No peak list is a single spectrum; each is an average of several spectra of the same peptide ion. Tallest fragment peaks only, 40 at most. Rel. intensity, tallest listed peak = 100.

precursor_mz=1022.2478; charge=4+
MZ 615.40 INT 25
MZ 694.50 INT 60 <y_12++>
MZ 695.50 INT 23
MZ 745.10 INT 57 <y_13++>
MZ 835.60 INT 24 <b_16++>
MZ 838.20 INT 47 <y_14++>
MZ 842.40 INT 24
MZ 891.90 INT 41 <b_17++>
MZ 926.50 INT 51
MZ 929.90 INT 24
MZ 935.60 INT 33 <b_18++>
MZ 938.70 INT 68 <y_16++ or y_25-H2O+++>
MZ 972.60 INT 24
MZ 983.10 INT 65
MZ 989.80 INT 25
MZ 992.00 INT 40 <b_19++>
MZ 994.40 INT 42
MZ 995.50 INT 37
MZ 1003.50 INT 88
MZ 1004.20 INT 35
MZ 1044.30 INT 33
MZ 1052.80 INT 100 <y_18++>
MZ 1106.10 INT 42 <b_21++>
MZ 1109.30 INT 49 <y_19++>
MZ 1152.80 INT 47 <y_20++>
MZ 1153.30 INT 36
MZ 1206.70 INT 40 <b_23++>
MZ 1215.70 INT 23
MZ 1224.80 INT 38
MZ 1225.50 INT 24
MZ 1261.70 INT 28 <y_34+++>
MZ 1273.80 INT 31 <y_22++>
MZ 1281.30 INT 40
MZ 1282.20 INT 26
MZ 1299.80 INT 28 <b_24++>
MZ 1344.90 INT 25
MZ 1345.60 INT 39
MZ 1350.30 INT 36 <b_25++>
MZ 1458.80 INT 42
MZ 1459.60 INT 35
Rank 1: DMGDQPSGHQAMATLEISIVENSWTPLEPVHLAENLR (90%)
Mods: none
Molecular formula: C176H277N49O59S2
Order not fixed by the main ion series: D1-G3, D4-L15, V20-E21, N22-S23, P26-R37

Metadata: Sample species: Rattus norvegicus. Precursors were fragmented using CID. Fragment m/z values are accurate only to about 0.5.